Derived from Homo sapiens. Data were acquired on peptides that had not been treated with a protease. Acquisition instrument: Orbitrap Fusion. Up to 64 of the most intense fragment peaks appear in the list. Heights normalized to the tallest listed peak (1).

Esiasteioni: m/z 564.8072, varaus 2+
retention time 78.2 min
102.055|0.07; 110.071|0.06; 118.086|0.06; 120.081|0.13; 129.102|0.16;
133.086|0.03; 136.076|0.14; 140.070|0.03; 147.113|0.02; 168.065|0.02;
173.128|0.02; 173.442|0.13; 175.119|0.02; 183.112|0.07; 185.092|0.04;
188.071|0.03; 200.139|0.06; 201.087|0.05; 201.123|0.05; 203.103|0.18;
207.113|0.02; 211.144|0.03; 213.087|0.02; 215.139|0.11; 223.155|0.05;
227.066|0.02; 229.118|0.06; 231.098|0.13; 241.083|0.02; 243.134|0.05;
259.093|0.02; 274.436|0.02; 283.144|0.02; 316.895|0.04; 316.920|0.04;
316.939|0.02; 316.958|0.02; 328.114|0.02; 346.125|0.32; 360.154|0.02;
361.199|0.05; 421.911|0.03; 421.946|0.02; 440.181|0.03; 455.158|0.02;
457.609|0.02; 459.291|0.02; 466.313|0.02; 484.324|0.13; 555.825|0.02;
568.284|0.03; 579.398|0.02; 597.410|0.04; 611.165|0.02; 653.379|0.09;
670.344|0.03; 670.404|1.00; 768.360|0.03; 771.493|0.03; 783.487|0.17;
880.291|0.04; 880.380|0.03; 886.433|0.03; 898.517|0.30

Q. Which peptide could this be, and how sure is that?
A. TEDIPLVRW
Match confidence: confident, 99%

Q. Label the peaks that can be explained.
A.
102.055  immonium E
201.123  int. DI-CO
203.103  a2
211.144  int. IP
213.087  b2-H2O
229.118  int. DI
231.098  b2
328.114  b3-H2O
346.125  b3
361.199  y2
466.313  int. PLVR
653.379  y5-NH3
670.404  y5
783.487  y6
898.517  y7

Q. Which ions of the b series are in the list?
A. b2 and b3.

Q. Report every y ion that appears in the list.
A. y2, y5, y6 and y7.

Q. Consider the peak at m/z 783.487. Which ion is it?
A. Identity of m/z 783.487: y6 - the last 6 residues (IPLVRW), charge 1+.

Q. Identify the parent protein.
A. Astrotactin-1 (ASTN1, O14525), residues 100 to 108.